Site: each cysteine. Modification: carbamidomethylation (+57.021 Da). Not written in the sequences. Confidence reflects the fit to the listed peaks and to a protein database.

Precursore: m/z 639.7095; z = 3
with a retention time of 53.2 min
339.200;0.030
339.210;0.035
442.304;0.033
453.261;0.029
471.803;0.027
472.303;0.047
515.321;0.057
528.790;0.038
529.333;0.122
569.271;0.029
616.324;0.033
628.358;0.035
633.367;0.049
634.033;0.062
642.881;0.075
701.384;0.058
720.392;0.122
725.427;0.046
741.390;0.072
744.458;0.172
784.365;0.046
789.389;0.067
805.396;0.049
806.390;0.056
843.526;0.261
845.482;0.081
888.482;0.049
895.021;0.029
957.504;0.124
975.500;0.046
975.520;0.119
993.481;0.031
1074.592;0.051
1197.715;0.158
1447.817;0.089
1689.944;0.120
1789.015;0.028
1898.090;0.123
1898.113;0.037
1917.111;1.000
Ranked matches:
1) KVEIYSPASVVSKPLATK 99%
Formula: C88H149N21O26
Calculated monoisotopic mass: 1916.0983 Da
Intensity explained: 78%
Cleavages seen: 10 of 17
Protein match: Tail fiber protein (A0A6M4BD05)
Protein positions: 33-50
Neutral mass: 1916.107 Da
Labelled peaks:
* 339.200 = b(3)-H2O
* 471.803 = y(9)++
* 515.321 = y(10)++
* 528.790 = b(10)-H2O++
* 529.333 = y(5)
* 616.324 = b(5)-NH3
* 633.367 = b(5)
* 634.033 = prec-NH3+++
* 642.881 = y(13)++
* 720.392 = b(6)
* 744.458 = y(7)
* 843.526 = y(8)
* 845.482 = y(16)++
* 888.482 = b(8)
* 895.021 = y(17)++
* 957.504 = b(9)-H2O
* 975.520 = b(9)
* 1074.592 = b(10)
* 1197.715 = y(12)
* 1447.817 = y(14)
* 1689.944 = y(16)
* 1789.015 = y(17)
* 1917.111 = prec

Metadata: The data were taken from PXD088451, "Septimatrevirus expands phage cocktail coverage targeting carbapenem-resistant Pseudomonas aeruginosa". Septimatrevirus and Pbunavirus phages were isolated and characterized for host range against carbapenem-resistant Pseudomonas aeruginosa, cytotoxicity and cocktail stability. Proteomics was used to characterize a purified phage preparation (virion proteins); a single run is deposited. Protease for the digest: trypsin. Spectra were acquired on timsTOF HT.